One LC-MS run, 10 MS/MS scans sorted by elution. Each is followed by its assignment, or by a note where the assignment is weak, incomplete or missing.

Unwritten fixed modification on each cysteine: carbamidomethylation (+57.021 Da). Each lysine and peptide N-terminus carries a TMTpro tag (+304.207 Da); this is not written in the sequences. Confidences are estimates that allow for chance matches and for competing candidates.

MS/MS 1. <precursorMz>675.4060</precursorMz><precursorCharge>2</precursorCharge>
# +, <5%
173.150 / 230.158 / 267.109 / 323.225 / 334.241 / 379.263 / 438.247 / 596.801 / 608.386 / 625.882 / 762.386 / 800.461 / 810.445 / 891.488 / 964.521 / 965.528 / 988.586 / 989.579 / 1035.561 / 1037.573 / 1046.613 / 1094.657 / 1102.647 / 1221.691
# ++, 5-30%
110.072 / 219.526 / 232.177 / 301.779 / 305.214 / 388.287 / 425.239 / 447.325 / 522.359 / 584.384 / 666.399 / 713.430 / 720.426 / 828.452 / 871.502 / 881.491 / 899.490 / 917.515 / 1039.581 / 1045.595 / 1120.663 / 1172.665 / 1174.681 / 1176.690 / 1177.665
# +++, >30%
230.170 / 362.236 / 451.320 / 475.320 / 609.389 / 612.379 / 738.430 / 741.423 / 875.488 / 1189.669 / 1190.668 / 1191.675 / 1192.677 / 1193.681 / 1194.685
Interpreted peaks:
- 110.072: imm(H)
- 267.109: internal-HE
- 305.214: tag ion
- 334.241: a1
- 362.236: b1
- 438.247: y5 2+
- 447.325: a2
- 451.320: y1
- 475.320: b2
- 522.359: y2
- 584.384: a3
- 609.389: y3
- 612.379: b3
- 666.399: precursor-H2O 2+
- 713.430: a4
- 720.426: y4-H2O
- 738.430: y4
- 741.423: b4
- 800.461: a5
- 810.445: b5-H2O
- 828.452: b5
- 875.488: y5
- 899.490: b6
- 988.586: y6
Peptide call: GLHESAK (confidence 99%)
Chemical formula: C47[13C]14H102N12[15N]4O17
Share of listed intensity explained: 47%
Protein: Small ribosomal subunit protein eS12y (RPS12C, Q9SKZ3)

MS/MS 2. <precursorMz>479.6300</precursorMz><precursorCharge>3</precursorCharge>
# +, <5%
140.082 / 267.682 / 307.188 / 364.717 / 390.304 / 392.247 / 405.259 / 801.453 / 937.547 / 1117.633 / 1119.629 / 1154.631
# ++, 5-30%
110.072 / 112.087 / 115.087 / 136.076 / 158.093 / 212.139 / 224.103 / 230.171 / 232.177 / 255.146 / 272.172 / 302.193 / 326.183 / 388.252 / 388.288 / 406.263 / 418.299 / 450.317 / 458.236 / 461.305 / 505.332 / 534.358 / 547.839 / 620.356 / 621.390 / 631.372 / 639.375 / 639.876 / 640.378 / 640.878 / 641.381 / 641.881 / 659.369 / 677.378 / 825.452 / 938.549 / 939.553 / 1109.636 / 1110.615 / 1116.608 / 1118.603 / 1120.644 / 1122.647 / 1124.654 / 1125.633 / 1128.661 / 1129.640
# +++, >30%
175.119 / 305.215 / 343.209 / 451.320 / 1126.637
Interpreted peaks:
- 112.087: imm(R-NH3)
- 158.093: y1-NH3
- 175.119: y1
- 255.146: y2-NH3
- 272.172: y2
- 305.215: tag ion
- 326.183: y3-NH3
- 343.209: y3
- 390.304: a1
- 418.299: b1
- 458.236: y4
- 547.839: b4 2+
- 659.369: internal-KED-H2O
- 677.378: internal-KED
Peptide call: IKEDAPR (confidence 99%)
Chemical formula: C51[13C]14H111N13[15N]4O18
Share of listed intensity explained: 37%

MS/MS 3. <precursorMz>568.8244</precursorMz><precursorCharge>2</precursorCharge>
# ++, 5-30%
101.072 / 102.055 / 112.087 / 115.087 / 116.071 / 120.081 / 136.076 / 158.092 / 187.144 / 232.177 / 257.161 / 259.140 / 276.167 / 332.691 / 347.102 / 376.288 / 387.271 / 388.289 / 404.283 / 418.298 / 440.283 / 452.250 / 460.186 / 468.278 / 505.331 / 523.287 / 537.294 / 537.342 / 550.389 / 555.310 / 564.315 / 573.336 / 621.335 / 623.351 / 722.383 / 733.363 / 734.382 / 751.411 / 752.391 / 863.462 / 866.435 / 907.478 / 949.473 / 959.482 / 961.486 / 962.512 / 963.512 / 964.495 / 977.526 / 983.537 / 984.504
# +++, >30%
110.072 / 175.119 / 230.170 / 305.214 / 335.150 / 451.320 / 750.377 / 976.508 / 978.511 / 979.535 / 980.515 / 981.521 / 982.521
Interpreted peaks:
- 102.055: imm(E)
- 112.087: imm(R-NH3)
- 158.092: y1-NH3
- 175.119: y1
- 257.161: y2-NH3
- 305.214: tag ion
- 347.102: internal-CGE
- 376.288: a1
- 387.271: y3
- 404.283: b1
- 460.186: internal-CGEL
- 564.315: b2
- 573.336: y5
- 621.335: b3
- 722.383: a4
- 733.363: y6
- 750.377: b4
- 863.462: b5
Peptide call: VCGELVR (confidence 95%); alternatively VCGEIVR (confidence 5%)
Chemical formula: C42[13C]7H86N12[15N]2O14S
Share of listed intensity explained: 28%

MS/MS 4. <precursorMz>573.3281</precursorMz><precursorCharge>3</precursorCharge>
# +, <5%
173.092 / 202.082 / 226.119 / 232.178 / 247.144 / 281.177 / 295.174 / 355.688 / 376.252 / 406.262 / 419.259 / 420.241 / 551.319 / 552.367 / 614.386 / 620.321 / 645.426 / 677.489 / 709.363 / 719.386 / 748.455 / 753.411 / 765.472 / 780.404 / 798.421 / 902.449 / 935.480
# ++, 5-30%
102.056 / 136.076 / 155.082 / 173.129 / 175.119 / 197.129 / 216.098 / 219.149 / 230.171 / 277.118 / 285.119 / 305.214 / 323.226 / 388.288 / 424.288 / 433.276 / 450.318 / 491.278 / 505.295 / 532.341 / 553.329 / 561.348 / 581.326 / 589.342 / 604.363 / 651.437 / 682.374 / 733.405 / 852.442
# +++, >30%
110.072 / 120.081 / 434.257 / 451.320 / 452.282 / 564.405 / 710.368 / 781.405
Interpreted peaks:
- 102.056: imm(E)
- 120.081: imm(F)
- 155.082: internal-AT-H2O
- 173.092: internal-AT
- 202.082: internal-NS
- 216.098: internal-TN
- 277.118: internal-FE
- 305.214: tag ion
- 406.262: a1
- 434.257: b1
- 451.320: y1
- 553.329: a2
- 564.405: y2
- 581.326: b2
- 651.437: y3
- 682.374: a3
- 710.368: b3
- 748.455: y4-NH3
- 753.411: a4
- 765.472: y4
- 781.405: b4
- 852.442: b5
- 935.480: b6-H2O
Peptide call: EFEAATNSLK (confidence 99%)
Chemical formula: C64[13C]14H126N14[15N]4O24
Share of listed intensity explained: 57%

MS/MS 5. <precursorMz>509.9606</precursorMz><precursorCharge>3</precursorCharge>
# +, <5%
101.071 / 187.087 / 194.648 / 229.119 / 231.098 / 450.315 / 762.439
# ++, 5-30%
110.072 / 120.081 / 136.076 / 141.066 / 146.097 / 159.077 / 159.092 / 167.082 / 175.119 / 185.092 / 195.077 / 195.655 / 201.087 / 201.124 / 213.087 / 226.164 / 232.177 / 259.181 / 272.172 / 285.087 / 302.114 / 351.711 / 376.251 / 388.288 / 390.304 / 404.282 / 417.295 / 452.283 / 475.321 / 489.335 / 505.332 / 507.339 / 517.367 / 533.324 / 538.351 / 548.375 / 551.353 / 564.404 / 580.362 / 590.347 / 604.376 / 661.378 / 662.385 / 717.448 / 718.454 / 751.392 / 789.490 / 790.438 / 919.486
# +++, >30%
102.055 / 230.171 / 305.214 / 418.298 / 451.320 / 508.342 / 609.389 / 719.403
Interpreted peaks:
- 102.055: imm(E)
- 141.066: internal-TG-H2O
- 159.077: internal-TG
- 159.092: imm(W)
- 201.087: internal-AE
- 213.087: internal-ET-H2O
- 226.164: y1 2+
- 231.098: internal-ET
- 302.114: internal-WD
- 305.214: tag ion
- 390.304: a1
- 418.298: b1
- 451.320: y1
- 508.342: y2
- 604.376: b2
- 609.389: y3
- 719.403: b3
- 790.438: b4
- 919.486: b5
Peptide call: IWDAETGK (confidence 99%)
Chemical formula: C57[13C]14H112N12[15N]4O20
Share of listed intensity explained: 62%

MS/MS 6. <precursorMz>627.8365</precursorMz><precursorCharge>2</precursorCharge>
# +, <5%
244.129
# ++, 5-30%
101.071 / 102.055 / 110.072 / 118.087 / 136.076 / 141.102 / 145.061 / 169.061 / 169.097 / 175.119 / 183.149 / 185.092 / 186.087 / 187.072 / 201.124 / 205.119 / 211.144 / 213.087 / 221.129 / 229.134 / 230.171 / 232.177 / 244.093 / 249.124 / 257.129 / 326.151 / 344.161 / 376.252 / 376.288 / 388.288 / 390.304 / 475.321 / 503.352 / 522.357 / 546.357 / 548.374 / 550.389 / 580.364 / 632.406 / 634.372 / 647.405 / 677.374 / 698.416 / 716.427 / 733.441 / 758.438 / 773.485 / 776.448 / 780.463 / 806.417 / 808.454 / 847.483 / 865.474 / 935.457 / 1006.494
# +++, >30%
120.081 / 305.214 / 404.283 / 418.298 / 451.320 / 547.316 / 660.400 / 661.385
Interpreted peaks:
- 101.071: imm(Q)
- 118.087: y1
- 120.081: imm(F)
- 205.119: y2
- 244.129: y3-H2O
- 305.214: tag ion
- 390.304: a1
- 418.298: b1
- 546.357: b2
- 661.385: b3
- 780.463: a4
- 808.454: b4
- 865.474: b5
Peptide call: IQDFGQGSV (confidence 98%)
Chemical formula: C49[13C]7H88N12[15N]2O18
Share of listed intensity explained: 32%

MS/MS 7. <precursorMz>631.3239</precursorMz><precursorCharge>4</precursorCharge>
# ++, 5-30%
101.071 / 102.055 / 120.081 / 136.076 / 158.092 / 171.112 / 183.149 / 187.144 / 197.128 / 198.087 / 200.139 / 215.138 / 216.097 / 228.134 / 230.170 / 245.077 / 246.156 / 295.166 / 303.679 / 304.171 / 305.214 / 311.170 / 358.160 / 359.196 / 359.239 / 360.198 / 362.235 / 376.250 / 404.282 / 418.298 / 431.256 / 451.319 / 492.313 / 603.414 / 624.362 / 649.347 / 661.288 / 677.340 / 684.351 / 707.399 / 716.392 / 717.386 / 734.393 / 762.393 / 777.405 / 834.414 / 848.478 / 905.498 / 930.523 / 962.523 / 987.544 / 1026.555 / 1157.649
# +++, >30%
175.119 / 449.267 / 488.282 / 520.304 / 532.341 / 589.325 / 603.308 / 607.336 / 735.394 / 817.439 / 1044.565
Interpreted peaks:
- 101.071: imm(Q)
- 102.055: imm(E)
- 120.081: imm(F)
- 158.092: y1-NH3
- 175.119: y1
- 305.214: tag ion
- 360.198: y3
- 376.250: b1
- 649.347: b4
- 661.288: y6
- 777.405: b6
Peptide call: AADSAGVNIVPISFGSAGEDGQR (confidence 80%)
Likely also present: GSASQIGGLTLDELAR, charge 3, m/z 631.35; its peaks: y2 246.156, y3 359.239, b2 449.267, y4 488.282, b3 520.304, y5 603.308, b4 607.336, y6 716.392, b5 735.394, y7 817.439, b6 848.478, b7 905.498, y8 930.523, b8 962.523, y9 987.544, y10 1044.565, y11 1157.649

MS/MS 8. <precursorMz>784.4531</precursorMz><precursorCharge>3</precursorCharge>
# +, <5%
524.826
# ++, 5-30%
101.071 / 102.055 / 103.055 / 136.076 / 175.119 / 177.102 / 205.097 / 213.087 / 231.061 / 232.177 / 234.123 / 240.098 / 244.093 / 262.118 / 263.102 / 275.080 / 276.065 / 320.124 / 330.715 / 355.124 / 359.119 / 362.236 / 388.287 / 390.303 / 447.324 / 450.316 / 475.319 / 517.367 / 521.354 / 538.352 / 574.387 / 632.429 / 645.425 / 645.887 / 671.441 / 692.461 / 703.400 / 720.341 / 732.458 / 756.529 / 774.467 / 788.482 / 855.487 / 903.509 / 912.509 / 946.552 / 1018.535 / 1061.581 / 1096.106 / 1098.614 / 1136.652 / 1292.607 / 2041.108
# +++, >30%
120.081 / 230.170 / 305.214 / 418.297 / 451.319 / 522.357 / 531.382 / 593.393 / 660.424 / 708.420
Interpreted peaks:
- 102.055: imm(E)
- 305.214: tag ion
- 362.236: b1
- 447.324: a2
- 451.319: y1
- 475.319: b2
- 522.357: y2
- 524.826: y7 2+
- 574.387: b3
- 593.393: y3
- 645.425: b4
- 645.887: y9 2+
- 692.461: y4
- 703.400: y10 2+
- 732.458: b5
- 946.552: b7
- 1061.581: b8
Peptide call: GLVASVDDLERAEVAAK (confidence 99%)
Chemical formula: C90[13C]14H177N23[15N]4O33
Share of listed intensity explained: 35%

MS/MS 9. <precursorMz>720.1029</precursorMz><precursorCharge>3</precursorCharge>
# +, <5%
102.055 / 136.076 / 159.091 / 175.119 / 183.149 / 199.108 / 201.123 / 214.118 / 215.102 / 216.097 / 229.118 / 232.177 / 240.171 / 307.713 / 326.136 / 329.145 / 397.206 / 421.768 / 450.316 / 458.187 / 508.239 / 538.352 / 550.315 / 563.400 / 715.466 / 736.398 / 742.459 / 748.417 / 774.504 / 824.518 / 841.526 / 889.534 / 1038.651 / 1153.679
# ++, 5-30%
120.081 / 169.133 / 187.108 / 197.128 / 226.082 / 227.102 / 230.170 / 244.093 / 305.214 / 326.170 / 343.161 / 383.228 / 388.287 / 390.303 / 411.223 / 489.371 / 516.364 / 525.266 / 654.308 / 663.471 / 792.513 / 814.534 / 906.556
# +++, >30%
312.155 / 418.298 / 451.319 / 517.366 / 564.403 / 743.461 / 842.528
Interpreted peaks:
- 102.055: imm(E)
- 169.133: internal-VP-CO
- 187.108: internal-VD-CO
- 197.128: internal-VP
- 199.108: internal-PE-CO
- 201.123: internal-EV-CO
- 214.118: internal-VN
- 215.102: internal-VD
- 216.097: internal-NE-CO
- 226.082: internal-NE-H2O
- 227.102: internal-PE
- 229.118: internal-EV
- 244.093: internal-NE
- 305.214: tag ion
- 312.155: internal-PVD
- 326.170: internal-VPE
- 329.145: internal-DVN
- 343.161: internal-VNE
- 390.303: a1
- 411.223: internal-VPVD
- 418.298: b1
- 451.319: y1
- 458.187: internal-DVNE
- 489.371: a2
- 517.366: b2
- 525.266: internal-PVDVN
- 564.403: y2
- 654.308: internal-PVDVNE
- 663.471: y3
- 715.466: a4
- 743.461: b4
- 774.504: y4-H2O
- 792.513: y4
- 814.534: a5
- 824.518: b5-H2O
- 842.528: b5
- 889.534: y5-NH3
- 906.556: y5
- 1038.651: b7
- 1153.679: b8
Peptide call: LVPEVPVDVNEVLK (confidence 99%)
Chemical formula: C87[13C]14H170N18[15N]4O28
Share of listed intensity explained: 88%

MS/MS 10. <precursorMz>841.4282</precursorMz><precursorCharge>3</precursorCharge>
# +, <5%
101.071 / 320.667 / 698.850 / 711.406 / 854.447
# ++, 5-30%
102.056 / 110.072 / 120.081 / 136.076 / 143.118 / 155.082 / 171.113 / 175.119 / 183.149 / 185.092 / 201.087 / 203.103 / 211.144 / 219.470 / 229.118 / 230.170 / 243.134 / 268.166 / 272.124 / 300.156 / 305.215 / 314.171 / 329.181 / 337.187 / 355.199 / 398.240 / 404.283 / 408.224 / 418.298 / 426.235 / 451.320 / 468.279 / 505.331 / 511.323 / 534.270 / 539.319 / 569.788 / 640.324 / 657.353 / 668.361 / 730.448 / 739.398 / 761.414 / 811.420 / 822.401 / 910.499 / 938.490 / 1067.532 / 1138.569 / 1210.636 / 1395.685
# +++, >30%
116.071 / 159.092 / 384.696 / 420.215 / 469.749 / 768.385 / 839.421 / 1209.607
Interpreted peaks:
- 101.071: imm(Q)
- 102.056: imm(E)
- 116.071: y1
- 136.076: imm(Y)
- 143.118: internal-AV-CO
- 159.092: imm(W)
- 171.113: internal-AV
- 183.149: internal-PL-CO
- 185.092: y2-H2O
- 201.087: internal-EA
- 203.103: y2
- 211.144: internal-PL
- 229.118: internal-VE
- 243.134: internal-IE
- 268.166: internal-PLG
- 272.124: y3-H2O
- 300.156: internal-AVE
- 305.215: tag ion
- 314.171: internal-AIE
- 329.181: internal-LGSA
- 355.199: internal-PLGS
- 426.235: internal-PLGSA
- 468.279: b1
- 539.319: internal-PLGSAI
- 640.324: b3
- 768.385: b4
- 822.401: b5-NH3
- 839.421: b5
- 910.499: a6
- 938.490: b6
- 1067.532: b7
- 1138.569: b8
- 1209.607: b9
- 1395.685: b10
Peptide call: YGDQAVEAAWPLGSAIEAVSSP (confidence 99%)
Chemical formula: C107[13C]7H173N25[15N]2O37
Share of listed intensity explained: 62%

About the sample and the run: The sample comes from Arabidopsis thaliana. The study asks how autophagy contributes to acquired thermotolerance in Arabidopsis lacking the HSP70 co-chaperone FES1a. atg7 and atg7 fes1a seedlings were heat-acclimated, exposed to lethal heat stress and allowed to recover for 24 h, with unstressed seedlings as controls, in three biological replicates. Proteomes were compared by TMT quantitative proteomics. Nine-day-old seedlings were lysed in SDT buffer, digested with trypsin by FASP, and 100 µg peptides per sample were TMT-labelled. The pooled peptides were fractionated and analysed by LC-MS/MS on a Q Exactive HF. Recorded for this sample: material: seedlings; medium: MS solid medium. The peptides result from digestion with trypsin. Instrument: Q Exactive HF; fragmentation: HCD.